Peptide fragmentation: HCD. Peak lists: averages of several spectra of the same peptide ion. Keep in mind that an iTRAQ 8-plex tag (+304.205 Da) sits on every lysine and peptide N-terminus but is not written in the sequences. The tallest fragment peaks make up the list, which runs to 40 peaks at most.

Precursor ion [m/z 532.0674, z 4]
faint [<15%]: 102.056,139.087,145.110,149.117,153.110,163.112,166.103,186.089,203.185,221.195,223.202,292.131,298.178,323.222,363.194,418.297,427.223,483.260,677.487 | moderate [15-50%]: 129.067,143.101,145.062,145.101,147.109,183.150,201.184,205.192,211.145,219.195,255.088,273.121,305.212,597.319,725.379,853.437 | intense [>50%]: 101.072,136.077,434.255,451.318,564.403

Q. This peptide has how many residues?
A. Its length is 13 residues.

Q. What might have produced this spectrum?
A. EYQQPISGQLLLK
P(correct): 99%

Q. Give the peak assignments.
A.
451.32: y1+
434.26: b1+
136.08: imm(Y)
564.40: y2+
101.07: imm(Q)
183.15: int(PI-CO)
853.44: b4+
597.32: b2+
305.21: cleaved tag
725.38: b3+
273.12: int(SGQ)
211.15: int(PI)
145.06: int(SG)
677.49: y3+
292.13: int(YQ)
298.18: int(PIS)
483.26: int(PISGQ)
186.09: int(GQ)
102.06: imm(E)

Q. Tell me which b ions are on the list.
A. b1, b2, b3 and b4.

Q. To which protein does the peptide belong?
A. D-serine dehydratase (dsdA, P00926), residues 94 to 106.